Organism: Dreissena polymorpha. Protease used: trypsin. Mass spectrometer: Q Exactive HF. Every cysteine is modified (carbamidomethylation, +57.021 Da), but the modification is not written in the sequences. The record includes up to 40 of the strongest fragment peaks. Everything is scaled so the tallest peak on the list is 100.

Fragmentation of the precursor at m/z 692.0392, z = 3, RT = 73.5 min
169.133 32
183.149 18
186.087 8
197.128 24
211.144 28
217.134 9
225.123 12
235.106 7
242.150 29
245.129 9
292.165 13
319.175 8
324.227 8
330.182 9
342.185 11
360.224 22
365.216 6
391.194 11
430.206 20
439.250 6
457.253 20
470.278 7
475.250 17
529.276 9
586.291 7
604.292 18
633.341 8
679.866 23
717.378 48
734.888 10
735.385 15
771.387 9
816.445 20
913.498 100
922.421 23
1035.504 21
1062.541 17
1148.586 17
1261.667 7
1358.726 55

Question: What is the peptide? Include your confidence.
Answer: {"YKPLMPFGQVPVIEDGGVK": 0.99}

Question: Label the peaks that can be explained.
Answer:
292.165,b_2
342.185,internal PLM
360.224,y_4
430.206,internal PFGQ
457.253,y_9^2+
470.278,internal KPLM
475.250,y_5
529.276,internal PFGQV
604.292,y_6
633.341,b_5
717.378,y_7
816.445,y_8
913.498,y_9
1062.541,b_9

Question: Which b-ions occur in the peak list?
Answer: b2, b5 and b9.